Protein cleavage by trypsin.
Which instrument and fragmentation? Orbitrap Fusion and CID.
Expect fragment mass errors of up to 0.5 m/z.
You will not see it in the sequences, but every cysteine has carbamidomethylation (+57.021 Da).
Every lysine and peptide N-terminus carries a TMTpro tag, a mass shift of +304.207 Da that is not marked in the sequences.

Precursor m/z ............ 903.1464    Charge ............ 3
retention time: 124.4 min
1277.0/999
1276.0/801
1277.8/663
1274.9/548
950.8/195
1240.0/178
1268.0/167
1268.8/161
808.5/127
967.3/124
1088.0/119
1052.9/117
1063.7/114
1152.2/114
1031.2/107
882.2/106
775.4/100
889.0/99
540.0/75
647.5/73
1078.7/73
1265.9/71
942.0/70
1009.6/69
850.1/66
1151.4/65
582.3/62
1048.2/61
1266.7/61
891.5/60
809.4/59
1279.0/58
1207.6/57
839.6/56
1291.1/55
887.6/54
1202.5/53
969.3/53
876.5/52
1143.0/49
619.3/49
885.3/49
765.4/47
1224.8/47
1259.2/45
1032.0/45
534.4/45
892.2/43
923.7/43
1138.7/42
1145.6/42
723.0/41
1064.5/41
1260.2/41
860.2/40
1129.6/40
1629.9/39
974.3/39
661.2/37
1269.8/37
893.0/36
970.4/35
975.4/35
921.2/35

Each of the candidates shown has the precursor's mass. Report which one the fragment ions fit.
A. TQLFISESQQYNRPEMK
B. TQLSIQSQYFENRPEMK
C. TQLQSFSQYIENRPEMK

Candidate C. The counts of b and y ions that match are 12 for A, 14 for B and 20 for C.

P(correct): 99%
Assigned peaks:
534.4 → b2
647.5 → b3
775.4 → b4
808.5 → y4
809.4 → y4 iso1
850.1 → y11 2+
923.7 → y12 2+
950.8 → b13 2+
967.3 → y13 2+
1009.6 → b6
1031.2 → y14 2+
1063.7 → b15 2+
1088.0 → y15 2+
1224.8 → b8
1629.9 → b11